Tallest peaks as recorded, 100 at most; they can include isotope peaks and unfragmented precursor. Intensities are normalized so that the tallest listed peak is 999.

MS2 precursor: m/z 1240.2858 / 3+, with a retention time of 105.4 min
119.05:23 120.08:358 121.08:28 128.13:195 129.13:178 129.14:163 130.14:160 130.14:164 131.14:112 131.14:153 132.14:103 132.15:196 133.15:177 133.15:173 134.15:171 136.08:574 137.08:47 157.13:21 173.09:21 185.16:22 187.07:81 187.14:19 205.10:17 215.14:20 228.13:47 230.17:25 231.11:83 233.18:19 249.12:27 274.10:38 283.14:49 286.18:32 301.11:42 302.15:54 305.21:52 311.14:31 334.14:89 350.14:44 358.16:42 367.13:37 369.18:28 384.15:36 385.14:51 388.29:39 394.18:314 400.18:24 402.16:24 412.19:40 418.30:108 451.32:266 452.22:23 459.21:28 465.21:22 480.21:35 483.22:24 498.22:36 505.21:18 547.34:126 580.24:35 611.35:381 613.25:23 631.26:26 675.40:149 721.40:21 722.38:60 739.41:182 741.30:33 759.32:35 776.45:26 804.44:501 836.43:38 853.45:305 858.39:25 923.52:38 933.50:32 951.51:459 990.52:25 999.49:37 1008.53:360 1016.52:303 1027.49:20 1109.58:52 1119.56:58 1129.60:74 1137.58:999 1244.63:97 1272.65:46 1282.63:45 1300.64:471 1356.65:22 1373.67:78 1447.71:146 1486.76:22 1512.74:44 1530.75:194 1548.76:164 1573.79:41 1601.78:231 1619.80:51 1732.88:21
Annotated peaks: imm. F (120.08); imm. F 13C (121.08); tag reporter (128.13); tag reporter (129.13); tag reporter (129.14); tag reporter (130.14); tag reporter (130.14); tag reporter (131.14); tag reporter (131.14); tag reporter (132.14); tag reporter (132.15); tag reporter (133.15); tag reporter (133.15); tag reporter (134.15); imm. Y (136.08); imm. Y 13C (137.08); int(TA) (173.09); int(GE) (187.07); int(TL-CO) (187.14); int(FG) (205.10); int(TL) (215.14); int(VQ) (228.13); int(FT-H2O) (231.11); int(FT) (249.12); int(GDT) (274.10); int(YF-CO) (283.14); int(TAI) (286.18); int(QGD) (301.11); cleaved tag (305.21); int(YF) (311.14); int(EFG) (334.14); int(GEY) (350.14); int(LED) (358.16); int(YFT-H2O) (394.18); int(VQGD) (400.18); int(QGDT) (402.16); int(YFT) (412.19); b1 (418.30); y1 (451.32); int(DTLE) (459.21); int(YFTA) (483.22); b2 (547.34); y2 (611.35); b3 (675.40); y3-H2O (721.40); y3-NH3 (722.38); y3 (739.41); a4 (776.45); b4 (804.44); y4-NH3 (836.43); y4 (853.45); a5 (923.52); b5-H2O (933.50); b5 (951.51); b6-H2O (990.52); y5-NH3 (999.49); b6 (1008.53); y5 (1016.52); a7 (1109.58); b7-H2O (1119.56); y6 (1129.60); b7 (1137.58); y7 (1244.63); a8 (1272.65); b8-H2O (1282.63); b8 (1300.64); y8-NH3 (1356.65); y8 (1373.67); b9 (1447.71); y9 (1486.76); b10-H2O (1530.75); b10 (1548.76); b11-H2O (1601.78); b11 (1619.80); b12 (1732.88)
Matches:
- (+304.21)-LEQEFGEYFTAIVQGDTLEDIYNQC(+57.02)K(+304.21): firm, 99%
Theoretical neutral mass: 3717.8369 Da | Precursor error: -0.4 ppm | Matched intensity: 93% | Source protein: Disks large homolog 2 (Dlg2, Q63622) | Residues: 808-833 | Neutral mass: 3717.836 Da

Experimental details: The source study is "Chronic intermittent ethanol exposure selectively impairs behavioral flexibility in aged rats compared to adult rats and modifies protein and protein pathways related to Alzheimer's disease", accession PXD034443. Organism(s): Rattus norvegicus. The sample: material: hippocampus; time: aged (70 weeks old at start); tmt mix: ethanol gavage and water gavage rats; fraction: 24. Proteolysis: trypsin. Acquired on Q Exactive HF.